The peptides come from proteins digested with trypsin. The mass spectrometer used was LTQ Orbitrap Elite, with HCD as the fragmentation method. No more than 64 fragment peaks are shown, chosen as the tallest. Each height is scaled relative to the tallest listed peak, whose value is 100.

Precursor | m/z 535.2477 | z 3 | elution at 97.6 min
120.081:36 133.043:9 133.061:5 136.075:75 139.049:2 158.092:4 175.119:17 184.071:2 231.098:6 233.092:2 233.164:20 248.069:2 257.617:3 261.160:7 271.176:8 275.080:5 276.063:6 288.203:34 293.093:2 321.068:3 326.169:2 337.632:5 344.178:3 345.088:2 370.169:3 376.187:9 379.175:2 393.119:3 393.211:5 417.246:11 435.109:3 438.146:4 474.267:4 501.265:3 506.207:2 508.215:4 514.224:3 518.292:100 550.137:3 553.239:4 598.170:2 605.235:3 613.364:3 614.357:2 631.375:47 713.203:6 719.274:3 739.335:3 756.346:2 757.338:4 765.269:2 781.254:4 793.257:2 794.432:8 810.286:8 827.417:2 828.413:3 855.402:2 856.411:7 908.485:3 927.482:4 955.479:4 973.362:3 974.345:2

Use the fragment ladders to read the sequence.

The precursor, m/z 535.2477 with charge state 3+, has neutral mass 1602.721 Da.

y series | from C-terminus | start H2O + H+ (19.018):
y1 175.119: +156.101 = R
y2 288.203: +113.084 = L/I
y3 417.246: +129.043 = E
y4 518.292: +101.046 = T
y5 631.375: +113.083 = L/I
y6 794.432: +163.057 = Y
y7 908.485: +114.053 = N
The last y ion falls 695.24 short of MH+, which corresponds to an unassigned stretch

We read the b series from the N-terminus, starting from a proton (1.007):
b2 261.160: +260.153 = possibly F + L/I (order not shown)
b3 376.187: +115.027 = D
b(n) 810.286: +434.099 = an unassigned stretch
b(n) 973.362: +163.076 = Y

b 376.187 plus y 908.485 differs from the neutral mass plus two protons by 320.06 = a mass that would fit C(+57.02) + C(+57.02)

Partial sequence: {260.153}D{320.06}NYLTELR. I and L are not distinguished.

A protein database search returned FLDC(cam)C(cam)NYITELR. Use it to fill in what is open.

260.153 Da is FL, whose residues add up to 260.152.
320.06 Da is C(cam)C(cam), whose residues add up to 320.061.
Peptide mass: 1602.717 Da (calculated).

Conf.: high, 99%
Matched peaks: F immonium at 120.08, C(cam) immonium at 133.04, Y immonium at 136.08, y1-NH3 at 158.09, y1 at 175.12, int. TE at 231.10, a2 at 233.16, int. DC(cam)-CO at 248.07, b2 at 261.16, y2-NH3 at 271.18, int. C(cam)N at 275.08, int. DC(cam) at 276.06, y2 at 288.20, int. C(cam)C(cam) at 321.07, int. ITE-H2O at 326.17, int. ITE at 344.18, b3 at 376.19, y3 at 417.25, int. C(cam)C(cam)N at 435.11, int. C(cam)NY at 438.15, y4-NH3 at 501.27, y4 at 518.29, int. DC(cam)C(cam)N at 550.14, int. C(cam)C(cam)NY at 598.17, y5-H2O at 613.36, y5-NH3 at 614.36, y5 at 631.38, b6-NH3 at 793.26, y6 at 794.43, b6 at 810.29, y7 at 908.49, b7 at 973.36